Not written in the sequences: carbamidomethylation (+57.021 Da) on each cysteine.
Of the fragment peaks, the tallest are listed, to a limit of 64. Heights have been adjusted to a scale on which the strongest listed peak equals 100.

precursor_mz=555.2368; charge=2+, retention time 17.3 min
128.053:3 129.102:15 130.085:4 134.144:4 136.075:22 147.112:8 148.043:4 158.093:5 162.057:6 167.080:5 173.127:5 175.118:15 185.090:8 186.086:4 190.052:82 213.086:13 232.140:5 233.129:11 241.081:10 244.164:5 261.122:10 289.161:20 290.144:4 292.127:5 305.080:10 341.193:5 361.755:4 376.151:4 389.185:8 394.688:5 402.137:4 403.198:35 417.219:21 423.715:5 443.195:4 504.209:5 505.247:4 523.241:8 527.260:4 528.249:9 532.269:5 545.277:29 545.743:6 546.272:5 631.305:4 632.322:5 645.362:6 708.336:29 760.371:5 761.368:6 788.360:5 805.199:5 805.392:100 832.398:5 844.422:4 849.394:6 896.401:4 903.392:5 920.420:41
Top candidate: (ac)-M(ox)DPYQQGGR - 99%
Theoretical neutral mass: 1108.4608 Da | Explained intensity: 76% | From protein: K Homology domain-containing protein (CELE_E02D9.1, Q8MXD9) | Species: Caenorhabditis elegans | Observed mass: 1108.459 Da
Interpreted peaks:
m/z 805.392: y7
m/z 190.052: b1
m/z 920.420: y8
m/z 403.198: y7++
m/z 545.277: y5
m/z 708.336: y6
m/z 136.075: Y immonium
m/z 417.219: y4
m/z 289.161: y3
m/z 175.118: y1
m/z 213.086: int(DP)
m/z 233.129: int(PY-CO)
m/z 305.080: b2
m/z 261.122: int(PY)
m/z 241.081: b2-CH4SO
m/z 528.249: y5-NH3
m/z 185.090: int(DP-CO)
m/z 523.241: prec-CH4SO++
m/z 162.057: a1
m/z 903.392: y8-NH3
m/z 158.093: y1-NH3
m/z 788.360: y7-NH3
m/z 232.140: y2
m/z 394.688: y7-NH3++
m/z 504.209: int(DPYQ)
m/z 292.127: int(YQ)
m/z 186.086: int(QG)
m/z 376.151: int(DPY)

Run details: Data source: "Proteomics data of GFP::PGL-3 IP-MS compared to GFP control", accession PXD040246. The specimen is from Caenorhabditis elegans. The digestion used trypsin. Instrument = Orbitrap Exploris 480; fragmentation = HCD.